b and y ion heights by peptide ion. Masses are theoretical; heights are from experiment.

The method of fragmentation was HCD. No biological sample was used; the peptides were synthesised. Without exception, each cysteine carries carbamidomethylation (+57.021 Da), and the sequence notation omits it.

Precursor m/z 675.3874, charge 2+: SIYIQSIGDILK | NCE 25
147.113 9 y1
201.123 48 b2
260.197 9 y2
364.187 100 b3
373.281 5 y3
437.256 11 y8(2+)
477.271 23 b4
488.308 9 y4
493.798 8 y9(2+)
545.329 36 y5
575.329 51 y10(2+)
605.329 7 b5
631.871 1 y11(2+)
658.413 16 y6
692.361 4 b6
745.445 62 y7
873.504 79 y8
986.588 41 y9
1090.578 1 b10
1149.651 47 y10

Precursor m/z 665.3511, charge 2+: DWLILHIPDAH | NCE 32
156.077 47 y1
227.114 42 y2
302.114 95 b2
342.141 4 y3
345.172 7 y6(2+)
401.714 6 y7(2+)
415.198 67 b3
439.194 100 y4
458.256 7 y8(2+)
514.798 10 y9(2+)
528.282 20 b4
552.278 24 y5
607.838 5 y10(2+)
641.366 8 b5
689.337 24 y6
778.425 19 b6
802.421 26 y7
891.509 17 b7
915.505 15 y8
1028.589 8 y9
1103.588 7 b9
1174.625 4 b10

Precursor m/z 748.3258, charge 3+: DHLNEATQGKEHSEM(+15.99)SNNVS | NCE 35
106.050 3 y1
205.118 7 y2
253.093 100 b2
305.135 1 b5(2+)
340.654 2 b6(2+)
366.177 37 b3
391.177 4 b7(2+)
480.220 11 b4
483.717 1 b9(2+)
520.236 2 y5
609.263 21 b5
612.286 2 b11(2+)
639.275 1 y11(2+)
680.300 34 b6
680.816 5 b12(2+)
724.332 3 b13(2+)
781.348 7 b7
788.853 7 b14(2+)
862.371 7 b15(2+)
905.887 3 b16(2+)
909.406 4 b8
962.908 5 b17(2+)
966.428 2 b9
1019.930 12 b18(2+)

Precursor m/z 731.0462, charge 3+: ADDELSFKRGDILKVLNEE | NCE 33
148.060 41 y1
187.071 38 b2
277.103 13 y2
302.098 48 b3
391.146 20 y3
431.141 22 b4
504.230 14 y4
544.225 4 b5
603.298 6 y5
617.789 17 b11(2+)
643.359 14 y11(2+)
674.331 9 b12(2+)
730.873 31 b13(2+)
731.393 100 y6
780.941 16 y13(2+)
794.920 19 b14(2+)
824.457 73 y14(2+)
844.477 24 y7
880.999 35 y15(2+)
900.996 16 b16(2+)
945.520 33 y16(2+)
957.562 7 y8
958.018 5 b17(2+)
1003.034 23 y17(2+)
1022.539 5 b18(2+)
1060.547 20 y18(2+)

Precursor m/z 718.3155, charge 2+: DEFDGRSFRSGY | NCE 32
182.081 13 y1
239.103 7 y2
245.077 21 b2
326.135 3 y3
436.722 1 y7(2+)
465.233 100 y8(2+)
482.236 4 y4
507.172 1 b4
522.747 4 y9(2+)
555.752 9 b9(2+)
596.281 24 y10(2+)
599.268 2 b10(2+)
627.779 5 b11(2+)
629.304 5 y5
660.802 69 y11(2+)
716.336 19 y6
720.295 4 b6
807.327 2 b7
954.395 3 b8

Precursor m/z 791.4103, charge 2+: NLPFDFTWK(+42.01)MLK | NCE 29
147.113 5 y1
228.134 12 b2
260.197 4 y2
325.187 5 b3
391.237 5 y3
561.343 8 y4
677.847 100 y10(2+)
734.389 3 y11(2+)
747.422 12 y5
848.470 14 y6
995.538 15 y7
1110.565 37 y8
1257.634 21 y9
1354.686 55 y10